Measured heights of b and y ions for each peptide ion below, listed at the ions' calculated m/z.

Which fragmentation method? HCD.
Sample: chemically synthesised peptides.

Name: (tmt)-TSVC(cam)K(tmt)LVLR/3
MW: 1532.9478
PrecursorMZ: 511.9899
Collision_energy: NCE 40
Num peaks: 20
175.119 92 y1+
288.203 8 y2+
331.218 12 b1+
387.271 7 y3+
418.250 25 b2+
429.310 3 y5++
500.355 8 y4+
509.326 7 y6++
517.318 26 b3+
517.807 100 b5++
558.860 6 y7++
574.349 81 b6++
602.376 25 y8++
623.883 42 b7++
677.349 8 b4+
680.425 26 b8++
857.613 2 y5+
1017.644 7 y6+
1116.712 1 y7+
1147.691 7 b6+

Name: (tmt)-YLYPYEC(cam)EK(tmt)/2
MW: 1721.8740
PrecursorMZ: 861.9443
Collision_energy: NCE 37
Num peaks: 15
376.276 31 y1+
393.234 100 b1+
505.318 17 y2+
506.318 83 b2+
527.757 2 y6++
665.349 25 y3+
669.381 42 b3+
794.392 17 y4+
929.497 3 b5+
957.455 11 y5+
1054.508 67 y6+
1058.540 6 b6+
1217.571 13 y7+
1218.570 7 b7+
1330.655 8 y8+

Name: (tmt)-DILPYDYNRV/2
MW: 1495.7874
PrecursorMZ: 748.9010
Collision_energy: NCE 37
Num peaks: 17
274.187 5 y2+
345.197 100 b1+
388.230 4 y3+
458.281 80 b2+
551.294 76 y4+
571.365 97 b3+
666.321 4 y5+
668.418 4 b4+
690.361 7 b9++
829.384 3 y6+
831.481 7 b5+
926.437 31 y7+
946.508 34 b6+
1039.521 10 y8+
1109.572 2 b7+
1152.605 14 y9+
1223.615 2 b8+

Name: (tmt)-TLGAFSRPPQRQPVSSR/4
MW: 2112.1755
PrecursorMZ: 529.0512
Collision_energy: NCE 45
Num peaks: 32
175.119 63 y1+
262.151 10 y2+
273.156 2 y5++
331.218 46 b1+
349.183 27 y3+
352.197 2 y9+++
384.548 2 y10+++
415.236 3 y7++
444.302 28 b2+
448.251 16 y4+
479.265 14 y8++
480.947 8 b11+++
481.785 25 b7++
501.323 100 b3+
523.633 4 b12+++
527.791 31 y9++
530.311 6 b8++
545.304 66 y5+
557.301 2 y15+++
572.361 75 b4+
576.318 65 y10++
594.996 4 y16+++
642.867 9 b10++
647.029 3 b16+++
673.363 18 y6+
697.884 2 y12++
719.429 20 b5+
720.917 5 b11++
806.461 13 b6+
835.448 6 y15++
891.990 3 y16++
1151.628 2 y10+

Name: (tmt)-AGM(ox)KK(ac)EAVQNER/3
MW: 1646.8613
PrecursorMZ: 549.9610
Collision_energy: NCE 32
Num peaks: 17
175.119 29 y1+
304.162 11 y2+
317.183 7 b4++
358.229 6 b2+
402.236 23 b5++
418.204 16 y3+
466.757 47 b6++
502.276 24 b7++
505.264 8 b3+
508.262 11 y8++
546.263 55 y4+
551.810 15 b8++
633.359 14 b4+
645.331 57 y5+
716.369 100 y6+
845.411 99 y7+
1015.517 8 y8+

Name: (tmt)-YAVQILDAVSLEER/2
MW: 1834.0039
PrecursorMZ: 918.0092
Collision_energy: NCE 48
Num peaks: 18
175.119 71 y1+
304.162 51 y2+
393.234 100 b1+
433.204 5 y3+
464.271 93 b2+
546.288 4 y4+
563.339 46 b3+
633.320 6 y5+
691.398 50 b4+
732.389 3 y6+
803.426 26 y7+
804.482 14 b5+
917.566 2 b6+
918.453 2 y8+
1031.537 2 y9+
1032.593 7 b7+
1103.630 2 b8+
1144.621 1 y10+

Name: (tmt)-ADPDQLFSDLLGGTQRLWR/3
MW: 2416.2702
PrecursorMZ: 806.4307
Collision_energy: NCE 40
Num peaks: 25
175.119 41 y1+
301.207 18 b1+
361.198 7 y2+
416.234 100 b2+
474.282 9 y3+
487.270 3 y8++
513.287 6 b3+
543.812 4 y9++
600.354 42 y10++
628.314 45 b4+
657.867 4 y11++
701.383 4 y12++
756.373 65 b5+
774.918 5 y13++
831.460 4 y14++
869.457 34 b6+
895.489 21 y15++
916.511 4 y7+
973.533 8 y8+
1001.529 40 y17++
1016.525 4 b7+
1086.617 8 y9+
1199.701 8 y10+
1218.584 19 b9+
1314.728 3 y11+

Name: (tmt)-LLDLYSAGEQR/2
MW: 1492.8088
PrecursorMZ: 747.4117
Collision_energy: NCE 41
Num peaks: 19
175.119 43 y1+
303.178 53 y2+
343.254 51 b1+
432.220 2 y3+
456.338 18 b2+
489.242 6 y4+
560.279 7 y5+
571.365 100 b3+
647.311 10 y6+
684.449 37 b4+
810.374 9 y7+
847.513 16 b5+
923.458 42 y8+
934.545 9 b6+
1005.582 3 b7+
1038.485 10 y9+
1062.603 5 b8+
1151.569 10 y10+
1191.646 2 b9+

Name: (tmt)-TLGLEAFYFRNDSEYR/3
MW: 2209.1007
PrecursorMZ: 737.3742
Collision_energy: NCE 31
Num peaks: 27
175.119 21 y1+
331.218 10 b1+
338.182 85 y2+
444.302 7 b2+
501.323 7 b3+
554.257 40 y4+
614.407 11 b4+
625.283 3 y9++
669.284 3 y5+
698.818 1 y10++
714.398 8 b10++
734.336 25 y11++
743.450 27 b5+
771.419 3 b11++
783.327 10 y6+
798.857 1 y12++
814.487 23 b6+
828.933 59 b12++
855.400 2 y13++
872.449 8 b13++
883.910 10 y14++
936.970 100 b14++
940.452 13 y15++
961.556 17 b7+
1018.502 18 b15++
1124.619 5 b8+
1271.687 1 b9+

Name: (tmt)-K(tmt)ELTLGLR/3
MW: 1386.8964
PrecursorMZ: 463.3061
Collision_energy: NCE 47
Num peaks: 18
175.119 100 y1+
280.182 1 y5++
288.203 6 y2+
294.218 11 b1++
345.224 15 y3+
358.739 72 b2++
415.281 44 b3++
458.309 13 y4+
465.805 44 b4++
522.347 8 b5++
550.858 8 b6++
559.356 18 y5+
587.428 2 b1+
672.440 14 y6+
716.471 3 b2+
801.483 7 y7+
829.555 2 b3+
930.602 2 b4+

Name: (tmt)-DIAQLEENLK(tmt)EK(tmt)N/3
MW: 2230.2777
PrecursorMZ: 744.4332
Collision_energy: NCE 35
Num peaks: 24
345.197 100 b1+
458.281 43 b2+
488.813 16 y4++
490.319 32 y2+
529.318 44 b3+
545.355 18 y5++
602.377 36 y6++
619.361 33 y3+
657.377 60 b4+
666.898 33 y7++
731.419 19 y8++
770.461 31 b5+
787.961 19 y9++
806.969 32 b10++
851.991 7 y10++
871.490 25 b11++
887.509 32 y11++
899.504 25 b6+
944.051 28 y12++
976.619 13 y4+
1028.546 51 b7+
1142.589 15 b8+
1332.789 7 y7+
1574.915 6 y9+

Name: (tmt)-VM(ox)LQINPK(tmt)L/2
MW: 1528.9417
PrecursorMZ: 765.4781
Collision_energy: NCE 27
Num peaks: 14
329.239 62 b1+
476.274 26 b2+
586.413 86 y3+
589.358 20 b3+
601.362 4 y8++
699.931 91 b8++
700.456 100 y4+
717.417 31 b4+
813.540 30 y5+
830.501 28 b5+
941.598 19 y6+
944.544 39 b6+
1054.682 13 y7+
1201.718 16 y8+